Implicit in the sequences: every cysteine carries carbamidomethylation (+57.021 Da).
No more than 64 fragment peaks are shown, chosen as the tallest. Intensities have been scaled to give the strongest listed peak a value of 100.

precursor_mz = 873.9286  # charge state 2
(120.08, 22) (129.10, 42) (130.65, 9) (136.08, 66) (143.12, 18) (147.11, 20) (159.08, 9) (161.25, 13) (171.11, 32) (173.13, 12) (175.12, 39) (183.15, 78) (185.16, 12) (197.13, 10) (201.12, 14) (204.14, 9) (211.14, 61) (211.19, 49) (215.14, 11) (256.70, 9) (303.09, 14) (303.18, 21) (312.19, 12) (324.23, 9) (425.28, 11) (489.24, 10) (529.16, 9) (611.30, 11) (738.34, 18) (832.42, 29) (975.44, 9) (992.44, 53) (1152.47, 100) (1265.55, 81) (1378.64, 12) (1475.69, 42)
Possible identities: {"GLTPILCCGETLEQR": 0.99}
Mods: only the fixed ones | Precursor error: -0.8 ppm | Share of listed intensity explained: 65% | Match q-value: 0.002 | Peptide ends: one end was not made by the enzyme | Order not fixed by the main ion series: G1-L2, G9-E13
Peak identities:
m/z 143.12: a2
m/z 171.11: b2
m/z 175.12: y1
m/z 183.15: int PI-28
m/z 197.13: int LT-18
m/z 211.14: int PI
m/z 215.14: int LT
m/z 303.18: y2
m/z 312.19: int LTP
m/z 324.23: int PIL
m/z 425.28: int LTPI
m/z 738.34: y12^2+
m/z 832.42: y7
m/z 992.44: y8
m/z 1152.47: y9
m/z 1265.55: y10
m/z 1378.64: y11
m/z 1475.69: y12

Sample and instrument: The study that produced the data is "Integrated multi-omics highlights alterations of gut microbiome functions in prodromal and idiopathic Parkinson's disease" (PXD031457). Recorded for this sample: organism: human gut metagenome; material: feces. Protein digestion was performed with trypsin. The experiment used Q Exactive HF as its mass spectrometer.